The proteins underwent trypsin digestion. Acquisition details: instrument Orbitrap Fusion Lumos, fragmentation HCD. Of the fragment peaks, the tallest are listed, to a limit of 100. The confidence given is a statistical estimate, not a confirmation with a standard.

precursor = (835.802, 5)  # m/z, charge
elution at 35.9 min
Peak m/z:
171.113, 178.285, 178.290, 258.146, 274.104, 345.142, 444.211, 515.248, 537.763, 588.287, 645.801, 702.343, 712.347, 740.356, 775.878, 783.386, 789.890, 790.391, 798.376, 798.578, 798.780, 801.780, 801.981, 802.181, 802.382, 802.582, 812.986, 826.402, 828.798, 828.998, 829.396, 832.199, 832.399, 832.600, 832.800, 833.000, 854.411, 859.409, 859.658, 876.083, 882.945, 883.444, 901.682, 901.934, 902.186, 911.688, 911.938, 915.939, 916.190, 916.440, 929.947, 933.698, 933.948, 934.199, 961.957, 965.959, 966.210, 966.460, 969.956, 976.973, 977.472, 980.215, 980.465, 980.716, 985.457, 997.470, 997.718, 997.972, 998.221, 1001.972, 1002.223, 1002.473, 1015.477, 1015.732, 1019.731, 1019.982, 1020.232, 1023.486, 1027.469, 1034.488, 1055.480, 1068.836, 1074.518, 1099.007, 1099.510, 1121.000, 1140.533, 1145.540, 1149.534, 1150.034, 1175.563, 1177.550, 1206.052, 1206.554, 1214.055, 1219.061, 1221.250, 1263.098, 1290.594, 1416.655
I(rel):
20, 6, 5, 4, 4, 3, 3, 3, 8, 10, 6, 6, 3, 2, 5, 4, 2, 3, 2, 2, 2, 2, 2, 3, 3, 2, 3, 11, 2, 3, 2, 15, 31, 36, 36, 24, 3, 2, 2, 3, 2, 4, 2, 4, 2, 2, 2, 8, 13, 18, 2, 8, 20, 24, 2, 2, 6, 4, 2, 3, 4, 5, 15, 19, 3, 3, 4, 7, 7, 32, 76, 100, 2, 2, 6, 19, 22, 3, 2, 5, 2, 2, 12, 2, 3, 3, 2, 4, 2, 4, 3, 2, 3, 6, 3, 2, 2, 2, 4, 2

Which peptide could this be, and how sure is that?
VASGEAGGITQHIGAYHVETEN[+0.9840]GMITFLDTPGHAAFTSMR (98%)

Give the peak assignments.
171.113: b2; 258.146: b3; 274.104: int(SGE); 345.142: int(ASGE); 444.211: b5; 515.248: b6; 537.763: y10^2; 588.287: y11^2; 645.801: y12^2; 702.343: y13^2; 712.347: y6; 775.878: y14^2; 783.386: y7; 801.780: y38^5; 801.981: y38^5 iso1; 802.181: y38^5 iso2; 802.382: y38^5 iso3; 826.402: y15^2; 832.199: precursor-H2O^5; 832.399: precursor-NH3^5; 832.600: precursor-NH3^5 iso1; 832.800: precursor-NH3^5 iso2; 833.000: precursor-NH3^5 iso3; 882.945: y16^2; 883.444: y16^2 iso1; 976.973: y18^2; 977.472: y9; 985.457: y27^3; 1034.488: y19^2; 1068.836: y29^3; 1074.518: y10; 1099.007: y20^2; 1099.510: y20^2 iso1; 1140.533: b23^2; 1149.534: y21^2; 1150.034: y21^2 iso1; 1175.563: y11; 1206.052: b24^2; 1206.554: b24^2 iso1; 1214.055: y22^2; 1290.594: y12